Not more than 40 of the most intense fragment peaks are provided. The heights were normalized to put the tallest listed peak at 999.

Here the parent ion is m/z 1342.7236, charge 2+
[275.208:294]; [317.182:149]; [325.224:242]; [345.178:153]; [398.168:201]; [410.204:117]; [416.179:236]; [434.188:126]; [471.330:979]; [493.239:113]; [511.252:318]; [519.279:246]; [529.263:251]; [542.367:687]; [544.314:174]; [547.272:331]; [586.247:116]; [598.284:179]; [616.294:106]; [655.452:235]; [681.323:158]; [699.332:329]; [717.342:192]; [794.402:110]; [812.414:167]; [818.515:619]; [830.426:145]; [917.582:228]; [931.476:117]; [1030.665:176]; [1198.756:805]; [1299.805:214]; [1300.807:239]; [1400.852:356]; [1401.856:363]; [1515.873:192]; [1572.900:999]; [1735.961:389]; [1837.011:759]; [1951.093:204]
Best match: TTSSGISTITYGDTTPALVYIAPVKK 99%
Modified residues: none | Formula: C121H198N28O40 | Error: +0.2 ppm | Observed mass: 2683.433 Da | Peptide ends: one end was not made by the enzyme
Ion assignments: 275.208 is y2 +KK | 471.330 is y4 +PV | 542.367 is y5 +A | 655.452 is y6 +I | 818.515 is y7 +Y | 917.582 is y8 +V | 1030.665 is y9 +L | 1198.756 is y11 +PA | 1299.805 is y12 +T | 1400.852 is y13 +T | 1515.873 is y14 +D | 1572.900 is y15 +G | 1735.961 is y16 +Y | 1837.011 is y17 +T | 434.188 is b5 | 547.272 is b6 +I | 416.179 is b5-H2O | 529.263 is b6-H2O | 616.294 is b7-H2O | 717.342 is b8-H2O | 830.426 is b9-H2O | 931.476 is b10-H2O | 519.279 is a6 | 325.224 is internal-PVK | 345.178 is internal-SSGI | 544.314 is internal-PALVY | 1300.807 is y12 13C | 1401.856 is y13 13C

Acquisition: The material is from Flavobacterium johnsoniae UW101. Sample details: strain: UW101; extract: SDS-PAGE gel bands, trypsin digest. For digestion, trypsin was used. What were the spectra measured on? Orbitrap Fusion Lumos.